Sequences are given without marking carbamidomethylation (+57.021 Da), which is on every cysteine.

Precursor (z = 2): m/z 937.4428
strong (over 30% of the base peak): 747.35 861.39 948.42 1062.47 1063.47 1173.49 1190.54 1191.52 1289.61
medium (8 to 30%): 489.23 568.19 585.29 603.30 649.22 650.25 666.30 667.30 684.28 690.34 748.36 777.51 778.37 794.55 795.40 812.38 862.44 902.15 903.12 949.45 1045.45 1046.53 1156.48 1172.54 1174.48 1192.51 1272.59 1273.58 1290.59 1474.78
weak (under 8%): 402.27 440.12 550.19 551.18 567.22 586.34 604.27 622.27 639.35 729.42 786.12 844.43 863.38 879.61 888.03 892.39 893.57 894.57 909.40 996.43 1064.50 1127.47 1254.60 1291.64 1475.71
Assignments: 402.27 y3 | 440.12 b5-17 | 489.23 y4 | 567.22 b6-18 | 568.19 b6-17 | 585.29 b6 | 603.30 y5 | 604.27 y5 isotope | 666.30 b7-18 | 667.30 b7-17 | 684.28 b7 | 690.34 y6 | 747.35 y7 | 748.36 y7 isotope | 812.38 b8 | 844.43 y8-17 | 861.39 y8 | 862.44 y8 isotope | 888.03 y17^2+ | 909.40 b9-17 | 948.42 y9 | 949.45 y9 isotope | 996.43 b10-17 | 1045.45 y10-17 | 1046.53 y10-17 isotope | 1062.47 y10 | 1063.47 y10 isotope | 1127.47 b11 | 1156.48 a12 | 1172.54 y11-18 | 1173.49 y11-17 | 1174.48 y11-17 isotope | 1190.54 y11 | 1191.52 y11 isotope | 1254.60 b13-17 | 1272.59 y12-17 | 1273.58 y12-17 isotope | 1289.61 y12 | 1290.59 y12 isotope | 1474.78 y14 | 1475.71 y14 isotope
Proposed peptides: {"VGENGQVQNSNGSNSNLR": "99%"}
Modified residues: none
Monoisotopic mass: 1872.8674 Da
Explained intensity: 81%
Bonds covered: 12 of 17
Protein match: DUF1410 domain-containing protein (mhp446, Q600K9)
Protein's organism: Mesomycoplasma hyopneumoniae
Measured neutral mass: 1872.871 Da

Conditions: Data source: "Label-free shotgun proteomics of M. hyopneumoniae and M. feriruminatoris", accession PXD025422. Species listed for the study: Mesomycoplasma hyopneumoniae 232 and Mycoplasma feriruminatoris. Experimental condition: strain: 232; material: cells; medium: Hayflick medium without glucose with 0.5% sodium pyruvate; time: 48 h growth. Peptides were generated by digestion with trypsin. MS2 spectra: CID, acquired on LTQ Orbitrap Velos. Low-resolution MS/MS; allow 0.5 m/z on fragment masses.